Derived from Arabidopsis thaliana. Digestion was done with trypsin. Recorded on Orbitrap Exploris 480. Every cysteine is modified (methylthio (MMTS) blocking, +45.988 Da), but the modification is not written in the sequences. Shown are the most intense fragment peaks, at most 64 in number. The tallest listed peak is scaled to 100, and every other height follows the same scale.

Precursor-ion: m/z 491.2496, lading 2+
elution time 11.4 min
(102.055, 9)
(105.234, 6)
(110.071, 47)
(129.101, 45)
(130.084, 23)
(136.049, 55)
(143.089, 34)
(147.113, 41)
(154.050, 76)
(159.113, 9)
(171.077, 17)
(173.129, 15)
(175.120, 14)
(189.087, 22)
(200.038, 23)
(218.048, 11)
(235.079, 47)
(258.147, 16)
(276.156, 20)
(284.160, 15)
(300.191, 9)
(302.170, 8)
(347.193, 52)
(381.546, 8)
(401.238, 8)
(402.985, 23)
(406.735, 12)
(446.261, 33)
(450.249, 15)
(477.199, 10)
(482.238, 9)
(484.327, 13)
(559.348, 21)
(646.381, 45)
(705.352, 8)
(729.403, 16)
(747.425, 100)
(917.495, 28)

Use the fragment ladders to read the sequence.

The precursor at m/z 491.2496 with charge 2+ has a neutral mass of 980.485 Da.

y series, C-terminal residue first, counted from water plus a proton (19.018):
y1 147.113: +128.095 = K
y2 276.156: +129.043 = E
y3 347.193: +71.037 = A
y4 446.261: +99.068 = V
y5 559.348: +113.087 = L/I
y6 646.381: +87.033 = S
y7 747.425: +101.044 = T
From the last y ion to the whole peptide (MH+): 234.07 = a gap that may be M(+15.99) + S (this step gives no order)

That gives <234.07>TSLVAEK; these steps do not settle the rest. Any L could be I.

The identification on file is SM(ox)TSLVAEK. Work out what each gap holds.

234.07: SM(ox), 234.067 by calculation
Peptide mass: 980.485 Da (calculated).

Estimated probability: 0.99
Matched peaks: 102.06 immonium E | 129.10 y1-H2O | 147.11 y1 | 171.08 b2-CH4SO | 258.15 y2-H2O | 276.16 y2 | 284.16 int TSL-H2O | 300.19 int SLV | 302.17 int TSL | 347.19 y3 | 401.24 int TSLV | 446.26 y4 | 559.35 y5 | 646.38 y6 | 747.43 y7